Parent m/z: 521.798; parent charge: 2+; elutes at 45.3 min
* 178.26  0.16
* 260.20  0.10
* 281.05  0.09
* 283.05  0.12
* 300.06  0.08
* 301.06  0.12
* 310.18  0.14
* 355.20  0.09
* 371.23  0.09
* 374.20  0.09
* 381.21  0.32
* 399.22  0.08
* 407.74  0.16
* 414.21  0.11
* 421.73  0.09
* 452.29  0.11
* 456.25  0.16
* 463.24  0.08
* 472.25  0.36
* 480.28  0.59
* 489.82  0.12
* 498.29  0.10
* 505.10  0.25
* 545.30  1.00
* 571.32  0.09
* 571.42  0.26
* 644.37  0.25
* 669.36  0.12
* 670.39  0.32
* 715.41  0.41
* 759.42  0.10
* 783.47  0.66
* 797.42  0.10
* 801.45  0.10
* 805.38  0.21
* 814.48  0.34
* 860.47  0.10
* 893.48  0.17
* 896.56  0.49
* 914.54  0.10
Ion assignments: 545.30: y4, 644.37: y5 +V, 715.41: y6 +A, 814.48: y7 +V, 407.74: y7++, 399.22: b4, 498.29: b5 +V, 456.25: b8++ +RQE, 310.18: b3-H2O, 381.21: b4-H2O, 480.28: b5-H2O, 893.48: b8-H2O, 371.23: a4, 414.21: int. RQE
Best match: EVVAVRQEL, probability 80%; alternatively EVVAVGGAAAKA, probability 15%
The fragments do not clearly separate these candidates.
Precursor neutral mass: 1041.581 Da

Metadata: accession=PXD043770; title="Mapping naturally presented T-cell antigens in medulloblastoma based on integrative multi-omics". Organism of origin: Homo sapiens. Sample conditions: material: brain tumor tissue; clinical group: medulloblastoma; extract: HLA class I immunoprecipitation (W6/32). Prep note: protease digestion skipped. The mass spectrometer used was Orbitrap Fusion Lumos, with CID as the fragmentation method.